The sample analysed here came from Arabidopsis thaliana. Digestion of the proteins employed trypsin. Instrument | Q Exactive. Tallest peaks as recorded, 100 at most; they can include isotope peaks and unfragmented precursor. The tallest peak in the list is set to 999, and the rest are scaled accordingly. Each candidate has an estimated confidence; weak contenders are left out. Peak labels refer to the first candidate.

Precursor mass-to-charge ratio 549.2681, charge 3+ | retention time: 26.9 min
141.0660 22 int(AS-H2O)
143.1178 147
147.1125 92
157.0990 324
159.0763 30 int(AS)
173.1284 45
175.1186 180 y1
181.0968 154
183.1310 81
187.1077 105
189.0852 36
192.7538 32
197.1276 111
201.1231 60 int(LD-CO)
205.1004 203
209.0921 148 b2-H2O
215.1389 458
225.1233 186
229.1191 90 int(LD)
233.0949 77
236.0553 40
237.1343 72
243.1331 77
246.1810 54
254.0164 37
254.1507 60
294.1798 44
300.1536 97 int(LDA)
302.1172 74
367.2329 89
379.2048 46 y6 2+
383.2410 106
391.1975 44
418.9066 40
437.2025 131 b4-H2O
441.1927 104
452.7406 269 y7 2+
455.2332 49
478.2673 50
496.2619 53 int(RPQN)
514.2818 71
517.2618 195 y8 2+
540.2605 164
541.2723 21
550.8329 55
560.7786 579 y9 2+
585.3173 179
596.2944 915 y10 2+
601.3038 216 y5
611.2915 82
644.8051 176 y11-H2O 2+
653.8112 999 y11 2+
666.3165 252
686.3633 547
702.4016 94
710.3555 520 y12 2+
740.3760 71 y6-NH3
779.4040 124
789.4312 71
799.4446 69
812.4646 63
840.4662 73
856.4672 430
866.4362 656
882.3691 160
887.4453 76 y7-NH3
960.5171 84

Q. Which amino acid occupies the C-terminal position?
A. The residue is arginine (R).

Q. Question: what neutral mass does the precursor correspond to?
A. Take the m/z, subtract 1.00728, multiply what remains by 3, and you get 1644.782 Da.

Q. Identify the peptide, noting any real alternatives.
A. EPLDASEFRPQNSR
Conf.: 99%

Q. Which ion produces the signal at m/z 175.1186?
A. m/z 175.1186 = y1; the last residue (R), charge 1+.

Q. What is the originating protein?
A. Ubiquitin-activating enzyme E1 2 (UBA2, P92974), residues 458 to 471 (shared; other genes: 1).

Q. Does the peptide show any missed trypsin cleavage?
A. There are none.